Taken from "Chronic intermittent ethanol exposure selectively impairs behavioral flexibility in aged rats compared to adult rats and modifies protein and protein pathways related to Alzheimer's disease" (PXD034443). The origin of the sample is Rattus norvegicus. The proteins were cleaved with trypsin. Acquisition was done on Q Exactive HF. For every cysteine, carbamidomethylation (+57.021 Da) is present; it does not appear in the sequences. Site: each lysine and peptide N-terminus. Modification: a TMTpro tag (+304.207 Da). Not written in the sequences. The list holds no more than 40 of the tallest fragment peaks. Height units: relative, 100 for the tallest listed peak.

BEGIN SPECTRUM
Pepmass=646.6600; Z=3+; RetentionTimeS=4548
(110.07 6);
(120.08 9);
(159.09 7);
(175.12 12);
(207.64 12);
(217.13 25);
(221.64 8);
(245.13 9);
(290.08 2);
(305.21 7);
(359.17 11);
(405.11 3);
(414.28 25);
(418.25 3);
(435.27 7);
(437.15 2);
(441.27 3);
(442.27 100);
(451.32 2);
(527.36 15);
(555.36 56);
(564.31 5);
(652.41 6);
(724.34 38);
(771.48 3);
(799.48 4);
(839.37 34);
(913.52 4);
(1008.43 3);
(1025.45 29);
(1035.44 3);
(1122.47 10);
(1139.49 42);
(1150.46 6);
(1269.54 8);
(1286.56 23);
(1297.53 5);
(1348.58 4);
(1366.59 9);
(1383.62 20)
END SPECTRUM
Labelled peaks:
| m/z | ion |
|---|---|
| 175.12 | y1 +R |
| 435.27 | y3 +FI |
| 564.31 | y4 +E |
| 724.34 | y5 +C |
| 839.37 | y6 +D |
| 1025.45 | y7 +W |
| 1139.49 | y8 +N |
| 1286.56 | y9 +F |
| 1383.62 | y10 +P |
| 442.27 | b1 +H |
| 221.64 | b1^2 |
| 555.36 | b2 +I |
| 652.41 | b3 +P |
| 799.48 | b4 +F |
| 913.52 | b5 +N |
| 418.25 | y3-NH3 |
| 1008.43 | y7-NH3 |
| 1122.47 | y8-NH3 |
| 1269.54 | y9-NH3 |
| 1366.59 | y10-NH3 |
| 414.28 | a1 |
| 527.36 | a2 |
| 771.48 | a4 |
| 217.13 | PF-CO internal |
| 245.13 | PF internal |
| 290.08 | CE internal |
| 359.17 | PFN internal |
| 405.11 | DCE internal |
| 437.15 | CEF internal |
| 110.07 | immonium H |
| 120.08 | immonium F |
| 159.09 | immonium W |
| 305.21 | whole tag |
Peptide: HIPFNWDCEFIR
Probability: 99%
Modified residues: only the fixed ones | Theoretical neutral mass: 1936.9579 Da | Matched intensity: 94% | Bonds covered: 10 of 11 | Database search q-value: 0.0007 | Cleavage: one end was not made by the enzyme | Residues whose order the peaks leave open: F10-I11